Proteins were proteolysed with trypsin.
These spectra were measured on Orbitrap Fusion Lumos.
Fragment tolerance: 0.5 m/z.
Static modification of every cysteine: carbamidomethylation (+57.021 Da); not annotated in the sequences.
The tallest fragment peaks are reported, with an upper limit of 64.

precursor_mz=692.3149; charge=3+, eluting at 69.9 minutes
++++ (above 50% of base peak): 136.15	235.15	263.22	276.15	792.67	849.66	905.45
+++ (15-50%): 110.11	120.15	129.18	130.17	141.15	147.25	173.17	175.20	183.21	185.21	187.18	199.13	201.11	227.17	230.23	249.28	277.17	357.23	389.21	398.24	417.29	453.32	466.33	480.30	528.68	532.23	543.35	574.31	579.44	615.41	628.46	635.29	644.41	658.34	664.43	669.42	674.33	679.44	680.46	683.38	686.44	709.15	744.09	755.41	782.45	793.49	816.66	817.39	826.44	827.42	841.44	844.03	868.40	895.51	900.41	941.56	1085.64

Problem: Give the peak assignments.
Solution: 175.20 = y1; 417.29 = y3; 532.23 = y4; 679.44 = y5; 905.45 = y7; 453.32 = y7^2; 844.03 = y13^2; 900.41 = y14^2; 276.15 = b2; 389.21 = b3; 658.34 = b5; 755.41 = b6; 941.56 = b7; 528.68 = b8^2; 686.44 = prec-H2O^3; 680.46 = y5+i

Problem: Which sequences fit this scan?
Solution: CDLLRPWNDPEM[Oxidation]DIER (prob. 0.99)

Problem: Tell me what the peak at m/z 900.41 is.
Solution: The ion observed at m/z 900.41 is y14^2. It represents the last 14 residues (LLRPWNDPEMDIER), charge 2+.

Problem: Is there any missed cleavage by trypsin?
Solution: Count: 0.